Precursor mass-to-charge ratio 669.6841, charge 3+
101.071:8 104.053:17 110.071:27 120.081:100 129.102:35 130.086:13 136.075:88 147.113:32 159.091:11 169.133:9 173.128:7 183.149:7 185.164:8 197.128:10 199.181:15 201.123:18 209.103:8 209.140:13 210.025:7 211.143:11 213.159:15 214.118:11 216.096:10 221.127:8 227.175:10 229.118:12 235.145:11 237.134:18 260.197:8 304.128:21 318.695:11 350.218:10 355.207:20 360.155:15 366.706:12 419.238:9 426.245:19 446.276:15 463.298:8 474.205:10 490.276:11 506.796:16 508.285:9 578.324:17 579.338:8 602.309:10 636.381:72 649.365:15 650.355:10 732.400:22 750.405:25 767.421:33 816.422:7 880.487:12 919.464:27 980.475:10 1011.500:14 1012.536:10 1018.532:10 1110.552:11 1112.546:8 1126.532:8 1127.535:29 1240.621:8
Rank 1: HVILDATFDDIMPLAHAK (almost certain, 99%)
Modified residues: none; Elemental formula: C91H143N23O26S; Calculated monoisotopic mass: 2006.0295 Da; Precursor error: +0.5 ppm; Explained intensity: 64%; Backbone bonds with an ion: 13 of 17; Order not fixed by the main ion series: H1-V2, P13-L14, H16-A17
Interpreted peaks: {"imm. M": 104.053, "imm. H": 110.071, "imm. F": 120.081, "y1-H2O": 129.102, "y1-NH3": 130.086, "y1": 147.113, "int(PL-CO)": 183.149, "int(VI-CO)": 185.164, "int(IL-CO)": 199.181, "y2-NH3": 201.123, "int(AH)": 209.103, "a2": 209.140, "int(PL)": 211.143, "int(VI)": 213.159, "int(IL)": 227.175, "int(LD)": 229.118, "b2": 237.134, "y6++": 318.695, "b3": 350.218, "y3": 355.207, "int(DIM)": 360.155, "b7-H2O++": 366.706, "int(PLAH)": 419.238, "y4": 426.245, "b4": 463.298, "int(PLAHA)": 490.276, "b5": 578.324, "y6": 636.381, "b6": 649.365, "b7-H2O": 732.400, "b7": 750.405, "y7": 767.421, "y10": 1110.552, "b10": 1127.535, "b11": 1240.621}

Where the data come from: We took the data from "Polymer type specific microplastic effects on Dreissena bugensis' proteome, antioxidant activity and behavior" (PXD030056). The sample comes from Dreissena rostriformis bugensis. The sample: material: digestive gland. The proteins had been digested by trypsin. Run on Q Exactive HF-X.